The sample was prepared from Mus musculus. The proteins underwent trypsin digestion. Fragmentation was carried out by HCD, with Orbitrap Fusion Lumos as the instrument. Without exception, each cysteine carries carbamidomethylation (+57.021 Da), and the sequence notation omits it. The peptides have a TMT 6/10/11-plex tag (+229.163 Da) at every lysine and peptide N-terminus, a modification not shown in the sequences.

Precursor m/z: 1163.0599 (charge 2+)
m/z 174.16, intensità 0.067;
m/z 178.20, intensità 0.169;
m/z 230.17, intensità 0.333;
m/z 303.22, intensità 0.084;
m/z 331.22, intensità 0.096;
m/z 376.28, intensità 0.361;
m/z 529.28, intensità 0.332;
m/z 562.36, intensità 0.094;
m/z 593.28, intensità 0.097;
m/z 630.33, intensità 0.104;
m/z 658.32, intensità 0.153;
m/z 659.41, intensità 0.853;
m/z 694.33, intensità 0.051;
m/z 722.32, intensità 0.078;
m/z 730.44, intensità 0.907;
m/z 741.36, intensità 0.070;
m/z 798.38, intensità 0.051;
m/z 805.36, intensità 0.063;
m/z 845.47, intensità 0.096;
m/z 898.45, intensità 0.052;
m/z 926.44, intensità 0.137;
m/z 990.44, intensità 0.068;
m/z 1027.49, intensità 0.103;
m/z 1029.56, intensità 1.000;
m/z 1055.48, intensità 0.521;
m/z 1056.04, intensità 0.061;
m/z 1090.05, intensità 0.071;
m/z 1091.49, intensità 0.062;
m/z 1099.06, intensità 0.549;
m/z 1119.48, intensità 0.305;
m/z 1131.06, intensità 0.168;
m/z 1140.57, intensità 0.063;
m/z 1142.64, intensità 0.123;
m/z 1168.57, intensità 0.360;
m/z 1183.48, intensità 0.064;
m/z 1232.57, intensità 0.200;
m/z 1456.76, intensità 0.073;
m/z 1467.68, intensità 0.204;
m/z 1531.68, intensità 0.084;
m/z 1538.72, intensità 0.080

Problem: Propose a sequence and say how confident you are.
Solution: TM[Oxidation]DEM[Oxidation]GQEIPSDAPWK
Probability correct: 99%

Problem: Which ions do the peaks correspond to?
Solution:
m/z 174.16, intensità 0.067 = ?;
m/z 178.20, intensità 0.169 = ?;
m/z 230.17, intensità 0.333 = cleaved tag;
m/z 303.22, intensità 0.084 = a1;
m/z 331.22, intensità 0.096 = b1;
m/z 376.28, intensità 0.361 = y1;
m/z 529.28, intensità 0.332 = b3-CH4SO;
m/z 562.36, intensità 0.094 = y2;
m/z 593.28, intensità 0.097 = b3;
m/z 630.33, intensità 0.104 = ?;
m/z 658.32, intensità 0.153 = b4-CH4SO;
m/z 659.41, intensità 0.853 = y3;
m/z 694.33, intensità 0.051 = a4;
m/z 722.32, intensità 0.078 = b4;
m/z 730.44, intensità 0.907 = y4;
m/z 741.36, intensità 0.070 = ?;
m/z 798.38, intensità 0.051 = ?;
m/z 805.36, intensità 0.063 = b5-CH4SO;
m/z 845.47, intensità 0.096 = y5;
m/z 898.45, intensità 0.052 = ?;
m/z 926.44, intensità 0.137 = ?;
m/z 990.44, intensità 0.068 = b7-CH4SO;
m/z 1027.49, intensità 0.103 = ?;
m/z 1029.56, intensità 1.000 = y7;
m/z 1055.48, intensità 0.521 = ?;
m/z 1056.04, intensità 0.061 = ?;
m/z 1090.05, intensità 0.071 = ?;
m/z 1091.49, intensità 0.062 = ?;
m/z 1099.06, intensità 0.549 = ?;
m/z 1119.48, intensità 0.305 = b8-CH4SO;
m/z 1131.06, intensità 0.168 = prec-CH4SO++;
m/z 1140.57, intensità 0.063 = ?;
m/z 1142.64, intensità 0.123 = y8;
m/z 1168.57, intensità 0.360 = ?;
m/z 1183.48, intensità 0.064 = b8;
m/z 1232.57, intensità 0.200 = b9-CH4SO;
m/z 1456.76, intensità 0.073 = y11;
m/z 1467.68, intensità 0.204 = ?;
m/z 1531.68, intensità 0.084 = b12-CH4SO;
m/z 1538.72, intensità 0.080 = ?

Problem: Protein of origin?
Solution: Amine oxidase [flavin-containing] B (Maob, Q8BW75), residues 121 to 136.

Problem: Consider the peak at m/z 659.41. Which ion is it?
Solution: Assignment for m/z 659.41: y3, i.e. the last 3 residues (PWK), charge 1+.

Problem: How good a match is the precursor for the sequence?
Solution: Theoretical m/z = 1163.0608, thus error = -0.8 ppm.

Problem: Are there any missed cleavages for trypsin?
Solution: None present.